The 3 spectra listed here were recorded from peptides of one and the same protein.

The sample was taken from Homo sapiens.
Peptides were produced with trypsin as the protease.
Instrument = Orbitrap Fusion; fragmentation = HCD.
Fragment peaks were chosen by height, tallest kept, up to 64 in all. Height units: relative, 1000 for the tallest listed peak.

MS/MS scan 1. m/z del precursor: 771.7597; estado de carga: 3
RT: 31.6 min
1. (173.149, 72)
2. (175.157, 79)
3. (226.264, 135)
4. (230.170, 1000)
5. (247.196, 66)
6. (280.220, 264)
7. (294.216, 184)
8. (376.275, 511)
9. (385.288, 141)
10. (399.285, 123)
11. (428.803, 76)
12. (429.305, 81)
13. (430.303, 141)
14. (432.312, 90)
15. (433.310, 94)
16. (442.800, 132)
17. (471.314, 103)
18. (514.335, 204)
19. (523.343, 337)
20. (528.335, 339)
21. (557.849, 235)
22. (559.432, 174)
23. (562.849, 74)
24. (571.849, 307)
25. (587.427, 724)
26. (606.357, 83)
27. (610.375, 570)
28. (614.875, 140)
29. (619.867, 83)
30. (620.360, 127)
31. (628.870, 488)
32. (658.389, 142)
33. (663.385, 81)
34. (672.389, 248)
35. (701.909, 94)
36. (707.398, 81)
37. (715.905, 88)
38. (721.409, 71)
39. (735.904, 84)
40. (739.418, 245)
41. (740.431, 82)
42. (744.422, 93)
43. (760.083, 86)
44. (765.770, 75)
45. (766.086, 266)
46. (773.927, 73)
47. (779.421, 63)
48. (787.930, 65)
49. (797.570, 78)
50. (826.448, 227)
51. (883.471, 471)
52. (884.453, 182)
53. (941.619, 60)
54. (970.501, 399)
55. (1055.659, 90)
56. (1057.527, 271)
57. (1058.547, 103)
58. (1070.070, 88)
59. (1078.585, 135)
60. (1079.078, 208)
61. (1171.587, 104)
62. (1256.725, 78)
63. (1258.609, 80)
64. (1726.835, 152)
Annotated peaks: {"whole tag": 230.170, "b1++": 294.216, "y1": 376.275, "b3++": 399.285, "b4++": 442.800, "b5++": 471.314, "y2": 523.343, "b6++": 528.335, "a1": 559.432, "b7-H2O++": 562.849, "b7++": 571.849, "b1": 587.427, "y3": 610.375, "b8-H2O++": 619.867, "b8-NH3++": 620.360, "b8++": 628.870, "b9-H2O++": 663.385, "b9++": 672.389, "b10-NH3++": 707.398, "b10++": 715.905, "y4-H2O": 721.409, "b11-NH3++": 735.904, "y4": 739.418, "b11++": 744.422, "precursor-NH3+++": 766.086, "b12-NH3++": 779.421, "b12++": 787.930, "b3": 797.570, "y5": 826.448, "y6": 883.471, "b5": 941.619, "y7": 970.501, "b6": 1055.659, "y8": 1057.527, "y9": 1171.587, "b8": 1256.725, "y10": 1258.609, "y15": 1726.835}
Rank 1: [+229.1629]-K[+229.1629]PLSGNSNSSGSESFK[+229.1629] (confidence 99%)

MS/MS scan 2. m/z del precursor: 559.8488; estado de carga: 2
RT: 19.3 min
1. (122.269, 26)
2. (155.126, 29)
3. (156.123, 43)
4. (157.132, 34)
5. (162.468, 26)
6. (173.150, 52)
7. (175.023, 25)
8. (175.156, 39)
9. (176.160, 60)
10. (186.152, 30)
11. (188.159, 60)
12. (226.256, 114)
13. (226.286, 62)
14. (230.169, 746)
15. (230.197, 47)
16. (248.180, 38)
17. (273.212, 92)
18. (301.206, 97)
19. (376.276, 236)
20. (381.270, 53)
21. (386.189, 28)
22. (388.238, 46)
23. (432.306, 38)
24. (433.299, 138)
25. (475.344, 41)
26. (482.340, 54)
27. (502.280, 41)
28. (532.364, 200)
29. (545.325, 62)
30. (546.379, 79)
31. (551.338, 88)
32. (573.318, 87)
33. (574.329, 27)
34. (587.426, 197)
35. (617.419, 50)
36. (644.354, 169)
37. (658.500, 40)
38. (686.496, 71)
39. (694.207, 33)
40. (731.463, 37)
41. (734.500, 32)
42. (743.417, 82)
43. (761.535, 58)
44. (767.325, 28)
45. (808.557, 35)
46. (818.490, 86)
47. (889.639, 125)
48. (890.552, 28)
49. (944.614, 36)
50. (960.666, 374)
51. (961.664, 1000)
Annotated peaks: {"whole tag": 230.169, "a1": 273.212, "b1": 301.206, "y1": 376.276, "b2": 388.238, "y2": 475.344, "b3": 502.280, "a4": 545.325, "y3": 546.379, "precursor-NH3++": 551.338, "b4": 573.318, "y4": 617.419, "b5": 644.354, "y5": 731.463, "b6": 743.417, "y6": 818.490}
Rank 1: [+229.1629]-ASNAAVK[+229.1629] (confidence 99%)

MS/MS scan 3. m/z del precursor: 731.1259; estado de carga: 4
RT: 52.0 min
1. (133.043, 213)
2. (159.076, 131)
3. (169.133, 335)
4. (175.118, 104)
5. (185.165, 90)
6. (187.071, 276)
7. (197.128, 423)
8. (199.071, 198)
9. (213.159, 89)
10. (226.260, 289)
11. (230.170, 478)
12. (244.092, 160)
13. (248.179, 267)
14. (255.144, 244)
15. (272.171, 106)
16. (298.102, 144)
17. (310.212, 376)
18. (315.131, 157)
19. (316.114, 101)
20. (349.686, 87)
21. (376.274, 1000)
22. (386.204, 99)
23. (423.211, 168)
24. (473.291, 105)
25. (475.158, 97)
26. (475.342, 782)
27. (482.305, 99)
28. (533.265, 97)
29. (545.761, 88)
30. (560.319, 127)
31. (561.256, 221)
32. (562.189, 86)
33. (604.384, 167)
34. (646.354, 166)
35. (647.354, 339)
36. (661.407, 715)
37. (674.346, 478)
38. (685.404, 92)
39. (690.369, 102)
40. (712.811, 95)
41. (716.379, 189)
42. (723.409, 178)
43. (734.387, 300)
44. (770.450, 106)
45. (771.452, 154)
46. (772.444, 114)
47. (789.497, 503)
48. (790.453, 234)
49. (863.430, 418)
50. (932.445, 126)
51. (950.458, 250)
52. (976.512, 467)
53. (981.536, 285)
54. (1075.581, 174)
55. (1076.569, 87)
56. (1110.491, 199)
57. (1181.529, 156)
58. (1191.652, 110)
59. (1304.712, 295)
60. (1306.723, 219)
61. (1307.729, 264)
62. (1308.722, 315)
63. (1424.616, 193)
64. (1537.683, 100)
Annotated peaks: {"imm C(cam)": 133.043, "GE-CO internal": 159.076, "PV-CO internal": 169.133, "VL-CO internal": 185.165, "GE internal": 187.071, "PV internal": 197.128, "VL internal": 213.159, "whole tag": 230.170, "QD internal": 244.092, "GEE-H2O internal": 298.102, "LPV internal": 310.212, "AQD internal": 315.131, "GEE internal": 316.114, "y1": 376.274, "b3": 473.291, "C[+57.0215]AQD internal": 475.158, "y2": 475.342, "b4": 560.319, "y3": 604.384, "b5": 647.354, "y4": 661.407, "b6-H2O": 716.379, "b6": 734.387, "y5-H2O": 772.444, "y5": 790.453, "b7": 863.430, "b8-H2O": 932.445, "b8": 950.458, "y7": 976.512, "y8": 1075.581, "b9": 1110.491, "b10": 1181.529, "b12": 1424.616, "b13": 1537.683}
Rank 1: [+229.1629]-VGSSSSESC[+57.0215]AQDLPVLVGEEGEVK[+229.1629] (confidence 99%)

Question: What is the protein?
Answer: Protein SCAF11 (SCAF11, Q99590).

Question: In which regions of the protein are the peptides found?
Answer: VGSSSSESCAQDLPVLVGEEGEVK (470-493), KPLSGNSNSSGSESFK (1101-1116), ASNAAVK (1348-1354).

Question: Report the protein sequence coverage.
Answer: The sequence coverage is 47 of 1463 residues, equal to 3%.